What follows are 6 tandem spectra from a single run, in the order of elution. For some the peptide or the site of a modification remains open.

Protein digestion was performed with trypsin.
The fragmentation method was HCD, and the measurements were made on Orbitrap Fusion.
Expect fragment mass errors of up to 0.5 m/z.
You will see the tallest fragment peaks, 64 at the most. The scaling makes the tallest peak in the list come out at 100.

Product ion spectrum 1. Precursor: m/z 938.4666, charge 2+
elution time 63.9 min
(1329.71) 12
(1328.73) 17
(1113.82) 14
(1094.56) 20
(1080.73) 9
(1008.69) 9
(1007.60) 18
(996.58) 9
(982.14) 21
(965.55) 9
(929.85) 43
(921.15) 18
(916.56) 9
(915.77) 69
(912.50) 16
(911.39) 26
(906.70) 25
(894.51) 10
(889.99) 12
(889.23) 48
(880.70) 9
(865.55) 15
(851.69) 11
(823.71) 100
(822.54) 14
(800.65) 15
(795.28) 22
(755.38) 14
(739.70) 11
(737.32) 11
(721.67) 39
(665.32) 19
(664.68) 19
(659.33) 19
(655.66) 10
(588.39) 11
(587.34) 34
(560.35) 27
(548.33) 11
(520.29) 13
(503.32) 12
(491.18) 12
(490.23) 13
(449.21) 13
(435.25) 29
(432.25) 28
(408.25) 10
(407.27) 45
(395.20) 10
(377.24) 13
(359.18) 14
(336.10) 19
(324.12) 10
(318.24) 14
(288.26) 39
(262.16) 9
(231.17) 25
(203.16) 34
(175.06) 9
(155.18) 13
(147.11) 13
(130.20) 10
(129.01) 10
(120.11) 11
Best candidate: VMGFIGGTSDRPAPIS[+27.9949]DK
Confidence: good, 90%
PTMs: formylation on S16 | Molecular formula: C81H130N22O27S | Matched intensity: 52%
Assigned peaks: 120.11 -> immonium F | 147.11 -> y1 | 203.16 -> a2 | 231.17 -> b2 | 262.16 -> y2 | 288.26 -> b3 | 359.18 -> y3-H2O | 377.24 -> y3 | 407.27 -> a4 | 435.25 -> b4 | 490.23 -> y4 | 520.29 -> a5 | 548.33 -> b5 | 587.34 -> y5 | 588.39 -> y5 13C | 721.67 -> y14++ | 755.38 -> y7 | 823.71 -> y16++ | 889.23 -> y17++ | 894.51 -> y8-NH3 | 911.39 -> y8 | 912.50 -> y8 13C | 929.85 -> precursor-H2O++ | 965.55 -> b10 | 1328.73 -> y13 | 1329.71 -> y13 13C

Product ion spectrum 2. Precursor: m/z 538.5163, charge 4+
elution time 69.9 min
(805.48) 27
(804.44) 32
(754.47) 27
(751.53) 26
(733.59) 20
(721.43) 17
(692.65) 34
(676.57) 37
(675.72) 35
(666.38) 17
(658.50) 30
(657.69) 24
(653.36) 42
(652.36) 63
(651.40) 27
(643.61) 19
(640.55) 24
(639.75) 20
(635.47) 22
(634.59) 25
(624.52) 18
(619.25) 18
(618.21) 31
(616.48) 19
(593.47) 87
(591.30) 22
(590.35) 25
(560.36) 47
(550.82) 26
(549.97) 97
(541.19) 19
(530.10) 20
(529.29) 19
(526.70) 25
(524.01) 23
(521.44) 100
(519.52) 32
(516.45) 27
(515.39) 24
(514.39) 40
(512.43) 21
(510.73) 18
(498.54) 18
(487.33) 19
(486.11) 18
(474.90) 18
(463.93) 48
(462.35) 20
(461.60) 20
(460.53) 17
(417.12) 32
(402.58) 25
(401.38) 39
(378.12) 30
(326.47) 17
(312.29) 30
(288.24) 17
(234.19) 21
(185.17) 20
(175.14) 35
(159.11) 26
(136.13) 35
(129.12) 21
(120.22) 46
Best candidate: WGHSAIVNTSGN[+0.9840]GDCHIILR
Confidence: tentative, 40%
Assigned peaks: 159.11 -> immonium W | 175.14 -> y1 | 288.24 -> y2 | 401.38 -> y3 | 463.93 -> y8++ | 514.39 -> y4 | 521.44 -> y9++ | 549.97 -> y10++ | 593.47 -> y11++ | 651.40 -> y5 | 652.36 -> b6 | 754.47 -> y6

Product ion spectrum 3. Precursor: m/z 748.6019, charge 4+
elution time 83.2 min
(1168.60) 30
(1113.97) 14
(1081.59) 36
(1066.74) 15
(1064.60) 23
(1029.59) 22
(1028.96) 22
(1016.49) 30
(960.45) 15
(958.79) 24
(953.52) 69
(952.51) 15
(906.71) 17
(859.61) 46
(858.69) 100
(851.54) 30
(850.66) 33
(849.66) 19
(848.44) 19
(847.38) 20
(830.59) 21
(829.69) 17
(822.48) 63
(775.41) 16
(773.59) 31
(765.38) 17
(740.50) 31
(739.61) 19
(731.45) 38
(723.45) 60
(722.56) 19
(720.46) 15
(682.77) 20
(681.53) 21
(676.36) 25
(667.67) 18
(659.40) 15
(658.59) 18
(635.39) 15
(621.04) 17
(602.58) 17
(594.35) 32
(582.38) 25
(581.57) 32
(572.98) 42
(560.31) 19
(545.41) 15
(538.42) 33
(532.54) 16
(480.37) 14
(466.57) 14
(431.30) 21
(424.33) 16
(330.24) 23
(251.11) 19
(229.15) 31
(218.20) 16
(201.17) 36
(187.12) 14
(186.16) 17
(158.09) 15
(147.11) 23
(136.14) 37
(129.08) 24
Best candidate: RHCM[+15.9949]MN[+0.9840]GLDSIGLTLQHDDAIAAYEAK as its M+1 isotope
Confidence: tentative, 50%
Assigned peaks: 129.08 -> a1 or y1-H2O | 136.14 -> immonium Y | 147.11 -> y1 | 218.20 -> y2 | 330.24 -> y3-NH3 | 424.33 -> b7++ | 538.42 -> b9++ | 572.98 -> y16+++ | 581.57 -> y5 or b10++ | 602.58 -> y11++ | 635.39 -> y6-NH3 | 765.38 -> y7 | 773.59 -> y14++ | 830.59 -> b15++ | 847.38 -> b7 | 858.69 -> y16++ | 958.79 -> y18++ | 960.45 -> b8 | 1016.49 -> y19++ | 1066.74 -> y10 | 1113.97 -> b20++

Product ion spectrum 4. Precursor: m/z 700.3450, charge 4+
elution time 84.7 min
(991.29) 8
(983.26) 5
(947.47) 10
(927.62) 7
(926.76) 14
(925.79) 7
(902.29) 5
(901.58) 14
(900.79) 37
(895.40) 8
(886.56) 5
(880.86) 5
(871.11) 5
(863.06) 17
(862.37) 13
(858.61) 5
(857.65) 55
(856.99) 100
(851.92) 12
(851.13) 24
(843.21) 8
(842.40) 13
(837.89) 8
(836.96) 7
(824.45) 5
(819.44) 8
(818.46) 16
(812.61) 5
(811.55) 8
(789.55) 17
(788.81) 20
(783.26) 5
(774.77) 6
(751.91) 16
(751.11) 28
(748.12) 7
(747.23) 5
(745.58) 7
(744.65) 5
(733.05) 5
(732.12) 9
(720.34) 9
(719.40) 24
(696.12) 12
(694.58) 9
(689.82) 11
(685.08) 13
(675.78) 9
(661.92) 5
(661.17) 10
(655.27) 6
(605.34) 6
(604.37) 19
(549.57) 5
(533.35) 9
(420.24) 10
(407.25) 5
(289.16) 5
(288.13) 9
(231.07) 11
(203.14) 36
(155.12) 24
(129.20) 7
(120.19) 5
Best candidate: VMGFIGGTSDRPAPISDKEVDAIMNR with a sodium ion in place of a proton (+21.982 Da) (unlocalised)
Confidence: good, 90%
Assigned peaks: 120.19 -> immonium F | 203.14 -> a2 | 231.07 -> b2 | 288.13 -> b3 | 407.25 -> a4 | 420.24 -> y3 | 533.35 -> y4 | 604.37 -> y5 | 661.17 -> b19+++ | 719.40 -> y6 | 720.34 -> y6 13C | 744.65 -> y13++ | 751.11 -> y21+++ | 788.81 -> y22+++ | 818.46 -> y7 | 837.89 -> y23+++ or b24+++ | 856.99 -> y24+++ | 862.37 -> b17++ | 900.79 -> y25+++ | 926.76 -> b18++ | 947.47 -> y8

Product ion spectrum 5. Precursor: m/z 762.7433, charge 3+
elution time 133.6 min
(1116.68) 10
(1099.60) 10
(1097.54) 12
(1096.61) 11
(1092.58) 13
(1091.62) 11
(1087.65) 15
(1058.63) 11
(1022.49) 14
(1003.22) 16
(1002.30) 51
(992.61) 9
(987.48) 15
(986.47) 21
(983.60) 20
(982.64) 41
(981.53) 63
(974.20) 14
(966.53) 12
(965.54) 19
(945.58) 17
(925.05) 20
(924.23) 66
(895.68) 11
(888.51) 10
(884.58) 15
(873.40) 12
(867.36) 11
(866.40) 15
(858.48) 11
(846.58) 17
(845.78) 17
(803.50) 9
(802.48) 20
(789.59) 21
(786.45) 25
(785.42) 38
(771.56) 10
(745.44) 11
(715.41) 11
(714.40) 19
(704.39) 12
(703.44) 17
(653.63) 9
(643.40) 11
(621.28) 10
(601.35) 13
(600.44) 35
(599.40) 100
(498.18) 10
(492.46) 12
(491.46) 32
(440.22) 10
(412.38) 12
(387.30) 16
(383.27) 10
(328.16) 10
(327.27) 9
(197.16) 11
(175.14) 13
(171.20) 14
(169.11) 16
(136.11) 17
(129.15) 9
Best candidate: no confident match

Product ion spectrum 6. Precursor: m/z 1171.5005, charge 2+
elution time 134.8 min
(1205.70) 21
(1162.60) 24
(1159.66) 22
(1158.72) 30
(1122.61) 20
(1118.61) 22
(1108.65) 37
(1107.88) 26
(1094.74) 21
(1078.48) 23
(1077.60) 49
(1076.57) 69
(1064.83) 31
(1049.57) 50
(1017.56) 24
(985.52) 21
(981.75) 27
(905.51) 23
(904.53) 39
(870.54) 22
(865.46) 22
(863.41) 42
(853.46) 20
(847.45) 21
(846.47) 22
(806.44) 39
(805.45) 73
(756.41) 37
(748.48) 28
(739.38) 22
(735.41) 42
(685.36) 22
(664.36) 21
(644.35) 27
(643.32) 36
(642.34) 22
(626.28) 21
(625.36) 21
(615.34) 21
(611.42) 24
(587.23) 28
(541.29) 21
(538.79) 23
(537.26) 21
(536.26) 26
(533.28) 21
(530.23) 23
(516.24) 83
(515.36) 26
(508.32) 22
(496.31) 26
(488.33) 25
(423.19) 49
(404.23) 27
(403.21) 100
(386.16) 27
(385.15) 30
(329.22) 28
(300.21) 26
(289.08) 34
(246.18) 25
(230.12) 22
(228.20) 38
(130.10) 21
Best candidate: [+27.9949]-EMNIADYDAELWQAMEQEK
Confidence: good, 90%
PTMs: formylation on the N-terminus | Molecular formula: C100H148N24O37S2 | Matched intensity: 33%
Assigned peaks: 130.10 -> a1 or y1-NH3 | 289.08 -> b2 | 385.15 -> b3-H2O | 403.21 -> b3 | 404.23 -> y3 | 488.33 -> a4 | 516.24 -> b4 | 533.28 -> y4 | 587.23 -> b5 | 664.36 -> y5 | 685.36 -> b6-NH3 | 735.41 -> y6 | 739.38 -> y12++ | 846.47 -> y7-NH3 | 863.41 -> y7 | 865.46 -> b7 | 1049.57 -> y8 | 1162.60 -> y9